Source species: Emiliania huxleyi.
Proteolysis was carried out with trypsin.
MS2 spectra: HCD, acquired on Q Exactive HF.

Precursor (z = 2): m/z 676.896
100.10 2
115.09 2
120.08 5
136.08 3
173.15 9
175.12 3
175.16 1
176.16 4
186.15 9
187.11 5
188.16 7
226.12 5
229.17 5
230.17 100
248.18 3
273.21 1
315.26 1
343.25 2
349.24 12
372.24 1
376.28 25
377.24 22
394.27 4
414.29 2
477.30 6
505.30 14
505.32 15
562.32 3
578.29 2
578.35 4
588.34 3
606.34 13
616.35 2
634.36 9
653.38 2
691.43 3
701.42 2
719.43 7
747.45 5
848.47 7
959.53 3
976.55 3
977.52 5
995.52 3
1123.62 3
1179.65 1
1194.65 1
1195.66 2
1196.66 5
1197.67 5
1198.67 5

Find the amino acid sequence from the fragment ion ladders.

The precursor at m/z 676.896, charge 2+, has a neutral mass of 1351.777 Da.

y ions, from the C-terminus, starting at water plus a proton (19.018):
y1 376.28: +357.26 = K(+229.16)
y2 505.32: +129.04 = E
y3 634.36: +129.04 = E
y4 747.45: +113.09 = L/I
y6 976.55: +229.10 = tentatively Q + T, order unknown
How far from the last y ion to MH+? 376.23 = F with the terminal +229.16

b ladder (N-terminus first), start = proton (1.007):
b1 377.24: +376.23 = F with the terminal +229.16
b2 505.30: +128.06 = Q
b3 606.34: +101.04 = T
b4 719.43: +113.09 = L/I
b5 848.47: +129.04 = E
b6 977.52: +129.05 = E
Remaining mass between the last b ion and MH+ - H2O: 357.25 = K(+229.16)

Peptide: (+229.16)-FQTLEEK(+229.16) | calculated mass: 1351.775 Da. The steps do not tell L from I, so the letters chosen there are not shown by the ladders.

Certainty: 99%
Peak identities: [(376.28, "y1"), (505.32, "y2"), (634.36, "y3"), (747.45, "y4"), (976.55, "y6"), (377.24, "b1"), (505.30, "b2"), (606.34, "b3"), (719.43, "b4"), (848.47, "b5"), (977.52, "b6"), (616.35, "y3-H2O"), (959.53, "y6-NH3"), (588.34, "b3-H2O"), (701.42, "b4-H2O"), (349.24, "a1"), (477.30, "a2"), (578.35, "a3"), (691.43, "a4"), (120.08, "F immonium"), (230.17, "intact tag")]